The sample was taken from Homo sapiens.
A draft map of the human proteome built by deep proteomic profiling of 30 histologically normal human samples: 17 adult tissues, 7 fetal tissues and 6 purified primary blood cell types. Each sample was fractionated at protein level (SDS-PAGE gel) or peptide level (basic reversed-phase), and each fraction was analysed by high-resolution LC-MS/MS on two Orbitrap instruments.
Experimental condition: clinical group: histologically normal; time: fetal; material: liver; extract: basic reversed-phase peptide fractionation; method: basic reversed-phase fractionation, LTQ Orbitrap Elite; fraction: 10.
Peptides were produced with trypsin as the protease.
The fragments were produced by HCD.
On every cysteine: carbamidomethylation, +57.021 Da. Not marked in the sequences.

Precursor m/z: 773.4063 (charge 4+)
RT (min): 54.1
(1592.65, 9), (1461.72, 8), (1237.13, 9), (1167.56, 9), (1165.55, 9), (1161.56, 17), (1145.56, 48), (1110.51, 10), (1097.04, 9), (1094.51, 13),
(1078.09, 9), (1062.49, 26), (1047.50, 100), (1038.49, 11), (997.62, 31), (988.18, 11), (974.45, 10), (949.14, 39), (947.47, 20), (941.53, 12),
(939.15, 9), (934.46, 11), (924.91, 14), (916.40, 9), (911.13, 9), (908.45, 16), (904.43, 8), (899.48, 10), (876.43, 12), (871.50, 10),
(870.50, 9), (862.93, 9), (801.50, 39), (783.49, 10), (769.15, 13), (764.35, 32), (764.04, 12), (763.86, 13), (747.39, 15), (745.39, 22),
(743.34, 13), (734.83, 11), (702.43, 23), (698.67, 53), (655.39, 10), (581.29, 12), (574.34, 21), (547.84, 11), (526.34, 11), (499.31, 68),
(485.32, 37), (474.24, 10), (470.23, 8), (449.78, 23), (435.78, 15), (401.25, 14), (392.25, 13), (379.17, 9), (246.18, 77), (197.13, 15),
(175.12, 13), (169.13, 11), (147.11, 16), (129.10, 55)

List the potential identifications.
KFNALKVPVPEDKYTAQVDAEEKEDVK
Match confidence: 0.99

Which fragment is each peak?
129.10: y1-H2O | 147.11: y1 | 169.13: internal VP-CO | 197.13: internal VP | 246.18: y2 | 392.25: b7-H2O²⁺ | 401.25: b7²⁺ | 449.78: b8²⁺ | 470.23: internal PEDK | 474.24: y8²⁺ | 499.31: b9²⁺ | 547.84: b10²⁺ | 574.34: b5 | 581.29: y10²⁺ | 698.67: y18³⁺ | 702.43: b6 | 747.39: y6 | 764.04: y20³⁺ | 769.15: p-NH3⁴⁺ | 783.49: b7-H2O | 801.50: b7 | 876.43: y7 | 939.15: y25³⁺ | 947.47: y8 | 949.14: b25³⁺ | 988.18: y26³⁺ | 997.62: b9 | 1038.49: y18-H2O²⁺ | 1047.50: y18²⁺ | 1062.49: y9 | 1097.04: y19²⁺ | 1145.56: y20²⁺ | 1161.56: y10 | 1237.13: b22²⁺ | 1461.72: y13

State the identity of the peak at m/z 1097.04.
That's y19²⁺ at m/z 1097.04, in other words the last 19 residues (VPEDKYTAQVDAEEKEDVK), charge 2+.

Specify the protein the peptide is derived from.
ATP synthase peripheral stalk subunit d, mitochondrial (ATP5PD, O75947), residues 73 to 99.

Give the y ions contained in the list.
y1, y2, y6, y7, y8, y9, y10, y13, y18, y19, y20, y25 and y26.

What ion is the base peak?
The peak at m/z 1047.50 comes from y18²⁺, that is, the last 18 residues (PEDKYTAQVDAEEKEDVK), charge 2+.